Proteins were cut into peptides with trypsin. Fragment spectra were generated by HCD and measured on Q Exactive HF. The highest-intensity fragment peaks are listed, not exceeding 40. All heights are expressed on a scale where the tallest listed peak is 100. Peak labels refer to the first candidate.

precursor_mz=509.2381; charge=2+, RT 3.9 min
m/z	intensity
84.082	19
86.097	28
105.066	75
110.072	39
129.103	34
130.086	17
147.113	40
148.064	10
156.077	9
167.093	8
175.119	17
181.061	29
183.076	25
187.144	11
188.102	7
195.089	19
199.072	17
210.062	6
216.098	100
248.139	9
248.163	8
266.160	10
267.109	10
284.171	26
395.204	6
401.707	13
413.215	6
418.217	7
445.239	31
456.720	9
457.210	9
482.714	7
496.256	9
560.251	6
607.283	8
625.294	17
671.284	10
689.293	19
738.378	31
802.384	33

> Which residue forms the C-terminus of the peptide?
Lysine, i.e. K.

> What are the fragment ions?
147.113 = y1, 284.171 = y2, 413.215 = y3, 560.251 = y4, 689.293 = y5, 802.384 = y6, 216.098 = b2, 129.103 = y1-H2O, 130.086 = y1-NH3, 266.160 = y2-H2O, 395.204 = y3-H2O, 625.294 = y5-CH4SO, 671.284 = y5-H2O, 738.378 = y6-CH4SO, 456.720 = y7-H2O++, 457.210 = y7-NH3++, 199.072 = b2-NH3, 188.102 = a2, 267.109 = EH internal, 84.082 = imm K-NH3, 86.097 = imm L/I, 110.072 = imm H

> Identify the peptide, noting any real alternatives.
1. SQIEM[Oxidation]EHK, probability 0.99

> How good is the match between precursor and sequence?
With a calculated m/z of 509.2371, the error comes to +1.9 ppm.

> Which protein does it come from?
DUF4476 domain-containing protein (CELE_R148.3, Q8ITY8, Caenorhabditis elegans), residues 828 to 835.

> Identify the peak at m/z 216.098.
The annotation at m/z 216.098 is b2, which stands for the first 2 residues (SQ), charge 1+.

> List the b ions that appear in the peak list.
b2.